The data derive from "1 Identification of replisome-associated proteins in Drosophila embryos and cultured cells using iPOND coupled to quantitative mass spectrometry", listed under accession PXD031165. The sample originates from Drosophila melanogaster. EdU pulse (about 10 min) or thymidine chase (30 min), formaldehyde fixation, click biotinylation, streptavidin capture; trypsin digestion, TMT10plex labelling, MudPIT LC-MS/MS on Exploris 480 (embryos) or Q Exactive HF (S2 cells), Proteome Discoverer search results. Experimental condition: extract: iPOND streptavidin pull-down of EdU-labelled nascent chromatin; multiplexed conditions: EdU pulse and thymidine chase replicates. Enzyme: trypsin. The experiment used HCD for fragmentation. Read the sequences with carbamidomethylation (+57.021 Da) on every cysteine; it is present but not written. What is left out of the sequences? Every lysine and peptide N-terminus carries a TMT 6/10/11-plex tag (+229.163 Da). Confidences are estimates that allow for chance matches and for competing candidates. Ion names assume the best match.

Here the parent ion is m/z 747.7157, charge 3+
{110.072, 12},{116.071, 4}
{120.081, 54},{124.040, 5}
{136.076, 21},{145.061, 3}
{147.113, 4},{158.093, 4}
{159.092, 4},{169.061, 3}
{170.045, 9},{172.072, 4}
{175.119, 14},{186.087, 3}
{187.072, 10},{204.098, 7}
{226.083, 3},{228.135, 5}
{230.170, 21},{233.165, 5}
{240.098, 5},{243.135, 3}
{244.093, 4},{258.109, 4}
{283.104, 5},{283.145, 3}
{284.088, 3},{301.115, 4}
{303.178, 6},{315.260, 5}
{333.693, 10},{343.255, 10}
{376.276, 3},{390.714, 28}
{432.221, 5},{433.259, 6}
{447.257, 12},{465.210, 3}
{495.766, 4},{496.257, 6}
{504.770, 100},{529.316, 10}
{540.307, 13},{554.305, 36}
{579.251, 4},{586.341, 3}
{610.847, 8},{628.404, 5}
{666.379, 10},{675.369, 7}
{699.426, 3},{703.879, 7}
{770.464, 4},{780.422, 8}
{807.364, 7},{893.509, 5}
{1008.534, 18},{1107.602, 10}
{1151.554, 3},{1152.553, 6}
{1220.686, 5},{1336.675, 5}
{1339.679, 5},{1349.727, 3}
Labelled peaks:
  204.098 y2 +NA
  343.255 b1 +L
  529.316 b3 +GE
  666.379 b4 +H
  333.693 b4²⁺
  780.422 b5 +N
  390.714 b5²⁺
  893.509 b6 +I
  447.257 b6²⁺
  1008.534 b7 +D
  504.770 b7²⁺
  1107.602 b8 +V
  554.305 b8²⁺
  1220.686 b9 +L
  610.847 b9²⁺
  1349.727 b10 +E
  675.369 b10²⁺
  703.879 b11²⁺ +G
  186.087 y2-H2O
  187.072 y2-NH3
  495.766 b7-H2O²⁺
  496.257 b7-NH3²⁺
  315.260 a1
  172.072 int. GN
  226.083 int. NE-H2O
  228.135 int. NI
  240.098 int. EQ-H2O
  243.135 int. LE
  244.093 int. NE
  258.109 int. EQ
  283.104 int. EGN-H2O
  301.115 int. EGN
  110.072 immonium H
  120.081 immonium F
  230.170 intact tag
Sequence: LGEHNIDVLEGNEQFINA
Confidence in the match: 0.99
Mods: only the fixed ones | Elemental formula: C95[13C]4H154N25[15N]O33 | Precursor error: -1.0 ppm | Explained intensity: 73% | Cleavages seen: 11 of 17 | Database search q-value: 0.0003 | Protein: Trypsin (P00761) | Position in protein: 58-75 | Protein's organism: Sus scrofa | Precursor neutral mass: 2240.125 Da | Cleavage: one end was not made by the enzyme | Order not shown by the fragments: G2-E3, N12-I16, N17-A18